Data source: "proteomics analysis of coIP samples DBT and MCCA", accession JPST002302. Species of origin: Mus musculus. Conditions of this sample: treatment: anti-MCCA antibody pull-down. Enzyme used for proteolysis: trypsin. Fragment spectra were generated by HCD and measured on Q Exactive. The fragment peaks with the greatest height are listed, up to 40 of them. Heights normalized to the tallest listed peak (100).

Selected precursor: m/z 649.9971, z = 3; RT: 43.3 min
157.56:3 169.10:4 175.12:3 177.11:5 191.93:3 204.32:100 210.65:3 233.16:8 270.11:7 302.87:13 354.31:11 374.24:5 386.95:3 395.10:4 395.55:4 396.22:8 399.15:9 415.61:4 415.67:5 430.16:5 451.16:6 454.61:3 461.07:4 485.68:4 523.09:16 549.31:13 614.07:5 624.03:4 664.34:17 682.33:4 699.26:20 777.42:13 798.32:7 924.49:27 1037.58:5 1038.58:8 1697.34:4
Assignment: (+26.02)-DQEGQDVLLFIDNIFR
ID confidence: 85%
Other possibilities: none in contention
Calculated mass: 1946.9738 Da
Intensity explained: 36%
Cleavages seen: 10 of 15
Order not shown by the fragments: D1-Q2, G4-D6, N13-F15
Peak labels:
y1 175.12
b2 270.11
LLF internal 374.24
b3 399.15
EGQD internal 430.16
y4 549.31
y5 664.34
b6 699.26
y6 777.42
b7 798.32
y7 924.49
y8 1037.58